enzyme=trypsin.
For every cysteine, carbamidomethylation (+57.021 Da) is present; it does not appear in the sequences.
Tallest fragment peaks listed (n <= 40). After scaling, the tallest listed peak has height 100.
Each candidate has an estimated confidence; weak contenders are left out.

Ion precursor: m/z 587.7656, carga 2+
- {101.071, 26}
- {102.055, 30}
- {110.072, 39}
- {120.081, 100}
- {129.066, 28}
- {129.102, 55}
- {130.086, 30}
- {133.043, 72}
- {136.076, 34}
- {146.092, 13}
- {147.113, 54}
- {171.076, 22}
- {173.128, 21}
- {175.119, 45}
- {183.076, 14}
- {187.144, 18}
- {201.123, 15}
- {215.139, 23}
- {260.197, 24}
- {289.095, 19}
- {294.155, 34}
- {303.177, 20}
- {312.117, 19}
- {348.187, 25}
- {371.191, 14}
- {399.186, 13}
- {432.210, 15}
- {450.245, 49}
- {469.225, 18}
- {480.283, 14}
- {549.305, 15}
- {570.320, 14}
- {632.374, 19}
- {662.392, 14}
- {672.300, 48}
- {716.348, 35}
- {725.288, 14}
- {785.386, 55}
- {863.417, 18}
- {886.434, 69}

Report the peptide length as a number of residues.
Residue count: 9.

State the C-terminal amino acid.
R = arginine.

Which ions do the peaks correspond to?
| m/z | ion |
|---|---|
| 101.071 | imm. Q |
| 102.055 | imm. E |
| 110.072 | imm. H |
| 120.081 | imm. F |
| 175.119 | y1 |
| 183.076 | b2 |
| 294.155 | y4^2+ |
| 303.177 | y2 |
| 312.117 | b3 |
| 432.210 | y6^2+ |
| 450.245 | y3 |
| 716.348 | y5 |
| 725.288 | b6 |
| 863.417 | y6 |

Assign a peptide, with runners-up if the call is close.
(pyro)-QAEFEHFQR
Confidence: 99%

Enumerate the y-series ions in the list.
y1, y2, y3, y4, y5 and y6.

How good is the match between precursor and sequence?
The computed m/z is 587.7674; the error is therefore -3.1 ppm.

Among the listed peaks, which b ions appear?
b2, b3 and b6.